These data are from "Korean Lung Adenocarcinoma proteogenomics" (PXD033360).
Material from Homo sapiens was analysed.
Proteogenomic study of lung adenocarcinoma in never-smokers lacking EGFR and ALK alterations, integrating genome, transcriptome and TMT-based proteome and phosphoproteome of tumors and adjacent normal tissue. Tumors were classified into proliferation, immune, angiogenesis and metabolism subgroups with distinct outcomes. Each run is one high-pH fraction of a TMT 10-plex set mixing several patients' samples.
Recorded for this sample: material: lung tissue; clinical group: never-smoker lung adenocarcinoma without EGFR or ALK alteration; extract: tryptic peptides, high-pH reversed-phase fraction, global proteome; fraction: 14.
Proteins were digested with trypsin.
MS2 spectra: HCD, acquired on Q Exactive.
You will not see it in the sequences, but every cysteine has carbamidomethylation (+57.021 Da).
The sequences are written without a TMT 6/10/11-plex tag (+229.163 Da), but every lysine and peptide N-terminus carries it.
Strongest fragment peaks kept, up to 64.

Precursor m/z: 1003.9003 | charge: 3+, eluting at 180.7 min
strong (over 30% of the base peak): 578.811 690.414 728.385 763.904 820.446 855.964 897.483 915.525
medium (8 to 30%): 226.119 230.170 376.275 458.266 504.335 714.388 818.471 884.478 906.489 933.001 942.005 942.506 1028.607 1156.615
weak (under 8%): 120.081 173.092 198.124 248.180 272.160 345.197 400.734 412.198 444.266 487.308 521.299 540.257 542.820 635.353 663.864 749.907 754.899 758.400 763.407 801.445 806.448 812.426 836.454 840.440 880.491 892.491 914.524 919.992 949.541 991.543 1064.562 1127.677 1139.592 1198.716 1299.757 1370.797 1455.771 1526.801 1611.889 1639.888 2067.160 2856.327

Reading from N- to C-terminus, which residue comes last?
The residue is lysine (K).

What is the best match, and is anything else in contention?
DVQREIADLGEALATAVIPQWQK - high

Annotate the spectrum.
{"376.275": "y1", "504.335": "y2", "690.414": "y3", "818.471": "y4", "915.525": "y5", "458.266": "y5^2", "1028.607": "y6", "1127.677": "y7", "1198.716": "y8", "1299.757": "y9", "1370.797": "y10", "345.197": "b1", "444.266": "b2", "521.299": "b7^2", "1156.615": "b8", "578.811": "b8^2", "635.353": "b9^2", "663.864": "b10^2", "1455.771": "b11", "728.385": "b11^2", "1526.801": "b12", "763.904": "b12^2", "1639.888": "b13", "820.446": "b13^2", "855.964": "b14^2", "906.489": "b15^2", "942.005": "b16^2", "991.543": "b17^2", "487.308": "y2-NH3", "801.445": "y4-NH3", "840.440": "b5-NH3", "1139.592": "b8-NH3", "754.899": "b12-H2O^2", "897.483": "b15-H2O^2", "933.001": "b16-H2O^2", "1611.889": "a13", "173.092": "int. AT", "198.124": "int. PQ-CO", "226.119": "int. PQ", "272.160": "int. TAV", "412.198": "int. PQW", "540.257": "int. PQWQ", "230.170": "tag ion", "942.506": "b16^2 13C"}

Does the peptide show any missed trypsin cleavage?
1, located after R4.

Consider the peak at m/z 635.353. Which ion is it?
m/z 635.353 is due to b9^2, that is, the first 9 residues (DVQREIADL), charge 2+.

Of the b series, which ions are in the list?
b1, b2, b7, b8, b9, b10, b11, b12, b13, b14, b15, b16 and b17.

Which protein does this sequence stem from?
Alanine--tRNA ligase, cytoplasmic (AARS1, P49588), residues 790 to 812.